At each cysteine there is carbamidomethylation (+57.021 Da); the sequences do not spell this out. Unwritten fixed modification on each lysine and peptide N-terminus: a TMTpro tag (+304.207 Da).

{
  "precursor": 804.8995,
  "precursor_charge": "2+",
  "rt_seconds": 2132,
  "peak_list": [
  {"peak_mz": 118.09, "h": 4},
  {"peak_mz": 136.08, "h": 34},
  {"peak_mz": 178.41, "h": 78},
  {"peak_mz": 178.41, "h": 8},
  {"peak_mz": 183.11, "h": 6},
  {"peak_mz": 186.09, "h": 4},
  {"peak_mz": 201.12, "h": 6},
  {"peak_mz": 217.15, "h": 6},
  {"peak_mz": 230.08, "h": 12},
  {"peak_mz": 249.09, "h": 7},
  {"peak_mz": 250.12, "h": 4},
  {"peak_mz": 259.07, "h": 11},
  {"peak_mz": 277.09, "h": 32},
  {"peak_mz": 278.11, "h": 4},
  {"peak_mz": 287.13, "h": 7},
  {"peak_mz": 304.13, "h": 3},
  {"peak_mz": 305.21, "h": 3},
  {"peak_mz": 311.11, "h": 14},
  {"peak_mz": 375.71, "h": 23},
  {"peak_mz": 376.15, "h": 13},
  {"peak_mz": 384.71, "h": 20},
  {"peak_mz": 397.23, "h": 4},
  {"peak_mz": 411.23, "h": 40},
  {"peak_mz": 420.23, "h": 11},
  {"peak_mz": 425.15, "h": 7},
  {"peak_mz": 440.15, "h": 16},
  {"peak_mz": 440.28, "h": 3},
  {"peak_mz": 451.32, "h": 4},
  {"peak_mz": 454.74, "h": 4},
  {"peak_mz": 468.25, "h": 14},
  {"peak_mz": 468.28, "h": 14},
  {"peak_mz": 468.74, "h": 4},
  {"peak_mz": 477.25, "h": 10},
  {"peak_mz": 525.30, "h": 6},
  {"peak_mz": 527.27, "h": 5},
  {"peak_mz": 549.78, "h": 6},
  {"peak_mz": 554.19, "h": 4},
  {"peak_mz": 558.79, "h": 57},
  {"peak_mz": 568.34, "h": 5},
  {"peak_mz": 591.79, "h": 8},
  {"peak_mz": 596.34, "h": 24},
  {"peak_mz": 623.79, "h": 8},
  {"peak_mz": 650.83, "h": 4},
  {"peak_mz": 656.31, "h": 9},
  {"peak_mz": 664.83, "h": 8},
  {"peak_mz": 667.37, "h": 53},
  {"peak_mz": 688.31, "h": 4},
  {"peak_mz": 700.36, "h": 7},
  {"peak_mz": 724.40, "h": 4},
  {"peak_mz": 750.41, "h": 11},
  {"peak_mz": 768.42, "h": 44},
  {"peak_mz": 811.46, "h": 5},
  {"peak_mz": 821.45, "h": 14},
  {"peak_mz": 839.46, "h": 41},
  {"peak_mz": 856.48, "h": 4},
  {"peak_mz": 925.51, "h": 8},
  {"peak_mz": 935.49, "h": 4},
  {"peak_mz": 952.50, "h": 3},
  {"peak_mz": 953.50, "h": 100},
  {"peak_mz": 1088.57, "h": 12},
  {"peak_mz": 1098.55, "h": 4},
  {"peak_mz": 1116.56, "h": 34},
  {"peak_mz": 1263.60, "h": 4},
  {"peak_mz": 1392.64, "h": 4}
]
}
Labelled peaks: 953.50 is b7, 667.37 is b4, 768.42 is b5, 839.46 is b6, 136.08 is imm Y, 1116.56 is b8, 277.09 is internal M(+15.99)E, 596.34 is b3, 440.15 is internal YM(+15.99)E, 821.45 is b6-H2O, 311.11 is internal YM(+15.99), 468.28 is b1, 376.15 is internal M(+15.99)EV, 1088.57 is a8, 750.41 is b5-H2O, 259.07 is internal M(+15.99)E-H2O, 925.51 is a7, 287.13 is internal TAN, 425.15 is internal NYM(+15.99), 249.09 is internal M(+15.99)E-CO, 525.30 is b2, 217.15 is y2, 568.34 is a3, 811.46 is a6, 250.12 is internal NY-CO, 186.09 is internal AN, 1392.64 is b10, 935.49 is b7-H2O, 554.19 is internal NYM(+15.99)E, 1263.60 is b9, 118.09 is y1, 1098.55 is b8-H2O, 278.11 is internal NY, 305.21 is whole tag, 440.28 is a1
Proposed peptide: YGAATANYM(+15.99)EVV - 0.99
Modified residues: oxidation on M9; Chemical formula: C65[13C]7H110N14[15N]2O23S; Calculated monoisotopic mass: 1607.7826 Da; Error: +1.1 ppm; Matched intensity: 60%; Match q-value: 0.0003; Termini: one end was not made by the enzyme; Order not shown by the fragments: none

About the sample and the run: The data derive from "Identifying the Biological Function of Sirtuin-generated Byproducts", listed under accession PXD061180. The origin of the sample is Homo sapiens. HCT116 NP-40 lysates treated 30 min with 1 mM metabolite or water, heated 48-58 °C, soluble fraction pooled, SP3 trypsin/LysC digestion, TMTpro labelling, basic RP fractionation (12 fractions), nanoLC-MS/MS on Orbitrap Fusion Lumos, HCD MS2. Conditions of this sample: strain: HCT116; material: cell lysate; extract: soluble fraction after 48-58 °C heat gradient; multiplexed treatments: water control, O-acetyl-ADP-ribose, ADP-ribose, nicotinamide, NAD, AMP (1 mM each). Cleaved with trypsin. Instrument = Orbitrap Fusion Lumos; fragmentation = HCD.